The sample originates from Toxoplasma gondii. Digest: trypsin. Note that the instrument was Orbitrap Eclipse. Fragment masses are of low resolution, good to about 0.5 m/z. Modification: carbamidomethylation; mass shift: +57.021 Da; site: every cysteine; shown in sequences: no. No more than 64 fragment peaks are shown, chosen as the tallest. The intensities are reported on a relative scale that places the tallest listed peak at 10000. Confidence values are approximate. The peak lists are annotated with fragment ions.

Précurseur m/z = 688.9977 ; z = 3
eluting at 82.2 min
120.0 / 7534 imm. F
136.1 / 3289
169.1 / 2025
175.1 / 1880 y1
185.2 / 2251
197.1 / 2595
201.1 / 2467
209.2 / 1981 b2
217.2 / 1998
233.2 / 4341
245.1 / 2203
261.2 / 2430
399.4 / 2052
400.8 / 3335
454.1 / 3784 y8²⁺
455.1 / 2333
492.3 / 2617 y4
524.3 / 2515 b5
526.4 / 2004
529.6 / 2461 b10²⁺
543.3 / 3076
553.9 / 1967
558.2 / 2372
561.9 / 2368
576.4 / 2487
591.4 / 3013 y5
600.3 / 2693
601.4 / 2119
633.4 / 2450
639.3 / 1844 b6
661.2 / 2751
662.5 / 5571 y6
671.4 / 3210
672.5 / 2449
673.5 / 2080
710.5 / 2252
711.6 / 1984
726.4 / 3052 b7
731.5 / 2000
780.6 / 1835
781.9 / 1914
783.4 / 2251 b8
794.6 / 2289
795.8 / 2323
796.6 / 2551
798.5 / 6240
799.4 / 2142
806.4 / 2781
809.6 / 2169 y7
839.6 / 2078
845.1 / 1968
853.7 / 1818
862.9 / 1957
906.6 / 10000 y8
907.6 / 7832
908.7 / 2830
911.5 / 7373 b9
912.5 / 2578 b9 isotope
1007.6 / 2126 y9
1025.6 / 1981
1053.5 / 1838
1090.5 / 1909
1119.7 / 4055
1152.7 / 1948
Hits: {"AHEADN(deam)SGQFTPFAVAVFR": "95%"}
Modified residues: deamidation on N6; Elemental formula: C93H133N25O29; Calculated mass: 2063.9701 Da; Backbone bonds with an ion: 13 of 18; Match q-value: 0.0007; Residues whose order the peaks leave open: A1-H2, E3-D5, A16-F18